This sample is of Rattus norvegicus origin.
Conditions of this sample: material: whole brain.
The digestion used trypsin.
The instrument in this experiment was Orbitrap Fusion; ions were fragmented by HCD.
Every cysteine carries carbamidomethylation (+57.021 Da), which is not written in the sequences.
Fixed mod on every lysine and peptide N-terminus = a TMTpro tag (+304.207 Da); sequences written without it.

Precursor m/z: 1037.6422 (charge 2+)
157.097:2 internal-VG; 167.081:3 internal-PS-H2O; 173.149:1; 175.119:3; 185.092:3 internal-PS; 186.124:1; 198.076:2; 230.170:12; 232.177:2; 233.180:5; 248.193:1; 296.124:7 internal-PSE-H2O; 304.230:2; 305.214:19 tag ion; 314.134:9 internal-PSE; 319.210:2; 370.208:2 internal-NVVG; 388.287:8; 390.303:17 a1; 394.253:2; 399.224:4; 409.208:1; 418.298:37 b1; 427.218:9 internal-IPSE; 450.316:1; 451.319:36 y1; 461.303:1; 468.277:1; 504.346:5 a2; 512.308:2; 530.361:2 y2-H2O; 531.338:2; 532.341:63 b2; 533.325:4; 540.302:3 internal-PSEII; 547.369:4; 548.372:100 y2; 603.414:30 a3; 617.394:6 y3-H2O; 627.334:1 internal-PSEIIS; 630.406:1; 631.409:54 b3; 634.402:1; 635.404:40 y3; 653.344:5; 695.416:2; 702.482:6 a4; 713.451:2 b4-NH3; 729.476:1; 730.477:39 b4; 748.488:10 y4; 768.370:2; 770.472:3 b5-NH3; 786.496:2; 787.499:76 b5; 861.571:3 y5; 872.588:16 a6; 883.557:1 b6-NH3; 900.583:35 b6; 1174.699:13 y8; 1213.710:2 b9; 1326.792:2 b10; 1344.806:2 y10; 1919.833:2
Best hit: LNVVGIPSEIISPK
Probability: 99%
Next best: none
Chemical formula: C83[13C]14H166N18[15N]4O26
Error: +0.2 ppm
Explained intensity: 89%
Cleavages seen: 11 of 13
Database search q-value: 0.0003
Source protein: Pyruvate dehydrogenase phosphatase regulatory subunit, mitochondrial (Pdpr, A0A8I5ZQQ3)
Protein positions: 196-209